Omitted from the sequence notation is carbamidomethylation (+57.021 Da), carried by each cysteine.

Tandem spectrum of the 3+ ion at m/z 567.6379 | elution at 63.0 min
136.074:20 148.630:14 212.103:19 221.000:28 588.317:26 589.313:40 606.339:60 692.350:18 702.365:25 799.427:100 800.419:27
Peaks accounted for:
  588.317 y4
  702.365 y5 +N
  799.427 y6 +P
  606.339 b5
  589.313 b5-NH3
  212.103 int(NP)
Shortlist:
1. QLHINPAQPNWINR, very likely
Mods: none
Molecular formula: C76H117N25O20
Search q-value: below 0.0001
Source protein: Probable transketolase (tkt, P22976)
Location: 42-55
Organism: Streptococcus pneumoniae
Observed mass: 1699.892 Da
Stretches of unproven order: Q1-N5, P6-Q8, W11-R14

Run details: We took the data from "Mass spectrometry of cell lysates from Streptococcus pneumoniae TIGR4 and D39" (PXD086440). The study's record names Streptococcus pneumoniae TIGR4 and Streptococcus pneumoniae D39. The sample: strain: D39; genotype: wild type; material: cell lysate; extract: size-exclusion fractions 4-5, >10 kDa, SDS-PAGE band. The digest was prepared with trypsin. The instrument was Q Exactive HF.